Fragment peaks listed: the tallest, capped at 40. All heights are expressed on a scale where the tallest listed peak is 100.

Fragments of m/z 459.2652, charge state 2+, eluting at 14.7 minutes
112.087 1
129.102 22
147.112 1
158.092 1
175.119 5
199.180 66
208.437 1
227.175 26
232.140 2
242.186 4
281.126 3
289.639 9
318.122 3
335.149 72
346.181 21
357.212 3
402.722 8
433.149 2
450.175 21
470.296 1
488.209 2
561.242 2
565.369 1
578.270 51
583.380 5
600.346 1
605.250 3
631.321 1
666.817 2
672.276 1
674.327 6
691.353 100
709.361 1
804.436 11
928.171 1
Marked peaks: imm. R-NH3 112.087, y1-NH3 158.092, y1 175.119, a2 199.180, b2 227.175, internal IK 242.186, y4-NH3²⁺ 281.126, y4²⁺ 289.639, y2-NH3 318.122, y2 335.149, y5²⁺ 346.181, internal IKD 357.212, y6²⁺ 402.722, y3-NH3 433.149, y3 450.175, internal IIKD 470.296, y4-NH3 561.242, b5-H2O 565.369, y4 578.270, b5 583.380, y5-NH3 674.327, y5 691.353, y6 804.436
ID: LIIKDC[+57.0215]R (prob. 0.98)
Theoretical neutral mass: 916.5164 Da; Intensity explained: 92%; Bonds covered: 6 of 6; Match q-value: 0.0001; Precursor neutral mass: 916.516 Da; Stretches of unproven order: none

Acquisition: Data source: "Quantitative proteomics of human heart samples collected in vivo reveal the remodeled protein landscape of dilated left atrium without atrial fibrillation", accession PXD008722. Organism of origin: Homo sapiens. The protein sample was treated with trypsin for digestion. Spectra from Q Exactive, fragmentation method HCD.